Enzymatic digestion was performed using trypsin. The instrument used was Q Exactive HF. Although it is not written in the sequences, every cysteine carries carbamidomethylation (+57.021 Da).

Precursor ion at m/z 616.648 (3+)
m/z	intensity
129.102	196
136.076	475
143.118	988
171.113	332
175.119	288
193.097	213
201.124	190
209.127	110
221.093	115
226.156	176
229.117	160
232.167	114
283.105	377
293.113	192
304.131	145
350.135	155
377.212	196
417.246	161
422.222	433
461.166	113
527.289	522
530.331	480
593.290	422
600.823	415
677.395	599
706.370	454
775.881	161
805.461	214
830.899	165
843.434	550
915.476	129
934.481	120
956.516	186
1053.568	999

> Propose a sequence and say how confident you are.
AVQGYEFPIHLTDTTR (confidence 0.99)

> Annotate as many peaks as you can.
| m/z | ion |
|---|---|
| 175.12 | y1 +R |
| 377.21 | y3 +TT |
| 593.29 | y5 +TD |
| 706.37 | y6 +L |
| 843.43 | y7 +H |
| 422.22 | y7^2 |
| 956.52 | y8 +I |
| 1053.57 | y9 +P |
| 527.29 | y9^2 |
| 600.82 | y10^2 +F |
| 171.11 | b2 +AV |
| 830.90 | y14-NH3^2 |
| 143.12 | a2 |
| 193.10 | internal GY-CO |
| 221.09 | internal GY |
| 293.11 | internal YE |
| 350.14 | internal GYE |
| 136.08 | Y immonium |

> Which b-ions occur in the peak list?
b2.